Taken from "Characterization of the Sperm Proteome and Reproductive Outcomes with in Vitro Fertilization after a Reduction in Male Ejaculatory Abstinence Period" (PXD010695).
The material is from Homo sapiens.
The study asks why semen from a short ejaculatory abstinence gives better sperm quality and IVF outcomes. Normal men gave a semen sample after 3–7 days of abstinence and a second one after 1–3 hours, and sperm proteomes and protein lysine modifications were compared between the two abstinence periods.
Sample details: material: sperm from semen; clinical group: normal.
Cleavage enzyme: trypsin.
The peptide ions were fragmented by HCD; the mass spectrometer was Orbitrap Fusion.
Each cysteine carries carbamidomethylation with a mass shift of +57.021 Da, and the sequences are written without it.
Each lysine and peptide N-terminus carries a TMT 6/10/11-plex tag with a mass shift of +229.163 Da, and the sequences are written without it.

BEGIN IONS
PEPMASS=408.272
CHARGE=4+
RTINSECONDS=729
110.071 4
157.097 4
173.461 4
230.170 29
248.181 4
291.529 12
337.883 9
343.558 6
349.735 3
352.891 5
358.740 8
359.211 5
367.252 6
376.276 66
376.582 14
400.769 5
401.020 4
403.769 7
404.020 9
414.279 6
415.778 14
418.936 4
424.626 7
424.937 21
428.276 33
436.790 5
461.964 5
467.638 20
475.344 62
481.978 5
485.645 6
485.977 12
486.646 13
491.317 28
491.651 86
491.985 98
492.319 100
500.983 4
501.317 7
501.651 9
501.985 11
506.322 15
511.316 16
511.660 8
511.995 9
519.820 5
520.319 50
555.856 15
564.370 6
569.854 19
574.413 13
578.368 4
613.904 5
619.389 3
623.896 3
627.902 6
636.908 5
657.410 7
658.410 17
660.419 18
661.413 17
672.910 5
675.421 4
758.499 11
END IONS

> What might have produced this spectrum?
1. EKRPSVVK (confidence 0.99)

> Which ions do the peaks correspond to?
y1+ (376.276), y2+ (475.344), y3+ (574.413), y5+ (758.499), y7+++ (424.626), b1+ (359.211), b2++ (358.740), b3++ (436.790), b3+++ (291.529), b5+++ (352.891), b6++ (578.368), b7++ (627.902), b7+++ (418.936), b2-H2O++ (349.735), b3-NH3++ (428.276), b5-NH3++ (520.319), b6-NH3++ (569.854), b7-NH3++ (619.389), precursor-H2O++++ (403.769), whole tag (230.170), precursor-H2O++++ M+1 (404.020)